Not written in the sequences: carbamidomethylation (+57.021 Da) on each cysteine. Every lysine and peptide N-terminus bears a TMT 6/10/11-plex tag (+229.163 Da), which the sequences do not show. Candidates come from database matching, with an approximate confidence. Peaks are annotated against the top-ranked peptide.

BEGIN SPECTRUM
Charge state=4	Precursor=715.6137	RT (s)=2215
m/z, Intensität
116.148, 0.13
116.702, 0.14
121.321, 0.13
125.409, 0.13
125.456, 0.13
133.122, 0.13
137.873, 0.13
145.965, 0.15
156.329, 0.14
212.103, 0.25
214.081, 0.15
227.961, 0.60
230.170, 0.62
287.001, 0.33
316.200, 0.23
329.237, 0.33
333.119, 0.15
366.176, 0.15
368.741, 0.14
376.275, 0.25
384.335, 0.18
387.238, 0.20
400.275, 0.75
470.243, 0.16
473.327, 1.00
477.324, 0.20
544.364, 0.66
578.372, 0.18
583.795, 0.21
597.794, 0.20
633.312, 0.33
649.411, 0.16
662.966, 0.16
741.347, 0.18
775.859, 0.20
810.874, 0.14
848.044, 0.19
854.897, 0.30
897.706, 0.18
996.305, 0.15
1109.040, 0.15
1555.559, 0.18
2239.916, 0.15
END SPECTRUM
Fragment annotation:
m/z 230.170: intact tag
m/z 316.200: y4-H2O^2
m/z 376.275: y1
m/z 477.324: y2
m/z 578.372: y3
m/z 597.794: b11^2
m/z 633.312: b12^2
m/z 649.411: y4
m/z 741.347: b14^2
m/z 775.859: b15-H2O^2
m/z 854.897: b17-H2O^2
Potential peptides:
- AANNAAGHGSNATDSSAPNATTATTK [good]
Modified residues: only the fixed ones
Formula: C110[13C]8H193N35[15N]2O45
Theoretical neutral mass: 2858.4160 Da
Precursor error: +3.4 ppm
Intensity explained: 27%
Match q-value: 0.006
Precursor neutral mass: 2858.426 Da
Residues whose order the peaks leave open: A1-N11, T13-D14, S15-T22

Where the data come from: Sample source (organism): Drosophila melanogaster. Sample details: material: embryos; time: 18-24 h after egg laying; extract: anti-HA immunoprecipitation; mixed conditions: BRWD3-HA IP and Oregon-R control IP, 3 replicates each. Proteins were proteolysed with trypsin. Acquired on Orbitrap Fusion with HCD.